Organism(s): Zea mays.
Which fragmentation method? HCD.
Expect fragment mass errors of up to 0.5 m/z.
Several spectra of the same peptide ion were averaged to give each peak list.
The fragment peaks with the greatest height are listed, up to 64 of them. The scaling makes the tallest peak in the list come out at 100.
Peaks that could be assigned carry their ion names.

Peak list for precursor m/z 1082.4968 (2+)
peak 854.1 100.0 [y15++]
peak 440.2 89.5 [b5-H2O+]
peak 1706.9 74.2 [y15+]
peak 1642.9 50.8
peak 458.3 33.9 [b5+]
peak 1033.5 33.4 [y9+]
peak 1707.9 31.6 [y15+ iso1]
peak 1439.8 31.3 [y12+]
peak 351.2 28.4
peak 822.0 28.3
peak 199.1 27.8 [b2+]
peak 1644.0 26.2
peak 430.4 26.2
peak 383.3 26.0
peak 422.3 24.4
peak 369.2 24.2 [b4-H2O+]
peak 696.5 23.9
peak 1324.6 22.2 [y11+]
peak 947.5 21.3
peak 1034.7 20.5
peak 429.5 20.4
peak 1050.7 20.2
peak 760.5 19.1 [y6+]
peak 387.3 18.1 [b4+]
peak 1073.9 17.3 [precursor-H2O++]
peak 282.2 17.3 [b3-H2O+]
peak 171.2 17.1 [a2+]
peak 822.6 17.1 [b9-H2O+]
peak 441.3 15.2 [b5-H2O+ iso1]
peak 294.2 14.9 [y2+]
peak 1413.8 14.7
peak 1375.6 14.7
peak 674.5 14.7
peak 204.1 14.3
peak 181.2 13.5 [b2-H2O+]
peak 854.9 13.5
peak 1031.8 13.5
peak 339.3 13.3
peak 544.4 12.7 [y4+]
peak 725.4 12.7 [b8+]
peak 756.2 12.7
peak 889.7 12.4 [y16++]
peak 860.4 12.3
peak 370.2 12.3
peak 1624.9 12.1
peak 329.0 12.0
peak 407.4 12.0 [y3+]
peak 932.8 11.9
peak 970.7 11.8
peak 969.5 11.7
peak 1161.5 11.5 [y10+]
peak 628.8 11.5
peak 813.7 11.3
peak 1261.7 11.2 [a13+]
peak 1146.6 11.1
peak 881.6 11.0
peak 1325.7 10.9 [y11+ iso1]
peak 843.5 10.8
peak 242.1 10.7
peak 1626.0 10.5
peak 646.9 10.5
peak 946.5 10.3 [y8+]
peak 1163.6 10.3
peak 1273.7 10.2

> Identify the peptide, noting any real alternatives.
TPTSAPGIDYQSADSEHLM(+15.99)K (0.99)

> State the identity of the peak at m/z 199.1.
m/z 199.1 represents b2+, namely the first 2 residues (TP), charge 1+.

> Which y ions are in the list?
y2, y3, y4, y6, y8, y9, y10, y11, y12, y15 and y16.

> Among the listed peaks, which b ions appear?
b2, b4, b5 and b8.